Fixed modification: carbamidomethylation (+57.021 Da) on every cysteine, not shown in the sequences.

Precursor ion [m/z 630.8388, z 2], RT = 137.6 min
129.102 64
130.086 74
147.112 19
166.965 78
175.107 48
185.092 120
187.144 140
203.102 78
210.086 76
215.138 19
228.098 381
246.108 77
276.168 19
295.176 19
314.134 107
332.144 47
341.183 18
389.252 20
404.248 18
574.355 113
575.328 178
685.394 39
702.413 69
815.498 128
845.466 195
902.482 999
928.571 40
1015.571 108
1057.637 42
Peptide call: GSTIGGNVWLTR
Certainty: almost certain, 99%
PTMs: none | Calculated monoisotopic mass: 1259.6622 Da | Share of listed intensity explained: 65% | Organism: Pseudomonas putida | Neutral mass: 1259.663 Da | Residues whose order the peaks leave open: G1-T3, G6-V8, T11-R12
What each peak is:
- y2, 276.168
- y3, 389.252
- y4, 575.328
- y7, 845.466
- y8, 902.482
- y9, 1015.571
- b3, 246.108
- b3-18, 228.098
- b4-18, 341.183
- internal-TI-28, 187.144
- internal-TI, 215.138
Probably co-isolated: TTELLQGIGTVK, charge 2, m/z 630.36; its peaks: y1 147.112, b2 203.102, b3 332.144, y4 404.248, y6 574.355, y7 702.413, y8 815.498

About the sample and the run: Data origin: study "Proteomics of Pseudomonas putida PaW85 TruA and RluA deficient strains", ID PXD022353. The sample analysed here came from Pseudomonas putida KT2440. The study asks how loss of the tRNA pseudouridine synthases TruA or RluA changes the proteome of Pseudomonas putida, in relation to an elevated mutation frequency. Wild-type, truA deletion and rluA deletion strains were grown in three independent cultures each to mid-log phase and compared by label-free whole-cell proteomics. The protease here was trypsin. These spectra were measured on LTQ Orbitrap XL.